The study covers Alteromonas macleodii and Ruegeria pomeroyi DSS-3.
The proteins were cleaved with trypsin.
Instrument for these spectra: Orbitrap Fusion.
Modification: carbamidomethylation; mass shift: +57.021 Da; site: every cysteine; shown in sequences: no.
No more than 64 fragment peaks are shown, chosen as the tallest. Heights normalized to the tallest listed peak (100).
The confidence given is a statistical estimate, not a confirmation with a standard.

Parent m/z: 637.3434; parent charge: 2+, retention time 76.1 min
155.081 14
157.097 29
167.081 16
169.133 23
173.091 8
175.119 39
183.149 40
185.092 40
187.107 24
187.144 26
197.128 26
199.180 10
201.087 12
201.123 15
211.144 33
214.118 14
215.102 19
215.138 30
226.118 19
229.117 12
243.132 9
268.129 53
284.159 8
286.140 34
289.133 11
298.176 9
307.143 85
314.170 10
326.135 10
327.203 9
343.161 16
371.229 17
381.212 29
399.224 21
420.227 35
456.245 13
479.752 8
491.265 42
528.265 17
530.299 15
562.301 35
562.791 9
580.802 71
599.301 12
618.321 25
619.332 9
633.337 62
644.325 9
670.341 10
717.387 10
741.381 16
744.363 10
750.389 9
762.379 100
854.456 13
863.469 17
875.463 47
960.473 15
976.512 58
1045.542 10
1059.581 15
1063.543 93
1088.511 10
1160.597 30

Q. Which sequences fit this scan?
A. IPSTIEAAALCK
Match probability: 0.99

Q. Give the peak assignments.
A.
307.143: y2
420.227: y3
491.265: y4
562.301: y5
633.337: y6
762.379: y7
875.463: y8
976.512: y9
1063.543: y10
1160.597: y11
580.802: y11 2+
211.144: b2
298.176: b3
399.224: b4
854.456: b9
289.133: y2-H2O
744.363: y7-H2O
479.752: y9-H2O 2+
1045.542: y10-H2O
381.212: b4-H2O
183.149: a2
371.229: a4
157.097: internal PS-CO
167.081: internal PS-H2O
173.091: internal EA-CO
185.092: internal PS
187.144: internal TI-CO
197.128: internal TI-H2O
201.087: internal EA
214.118: internal AAA
215.138: internal TI
243.132: internal IE
268.129: internal PST-H2O
286.140: internal PST
327.203: internal AAAL
343.161: internal EAAA
528.265: internal PSTIE
599.301: internal PSTIEA
Another precursor seems to contribute: DVVDQVGADVTR, charge 2, m/z 637.32; its peaks: y1 175.119, b2 215.102, b3 314.170, y6 618.321, y7 717.387, y9 960.473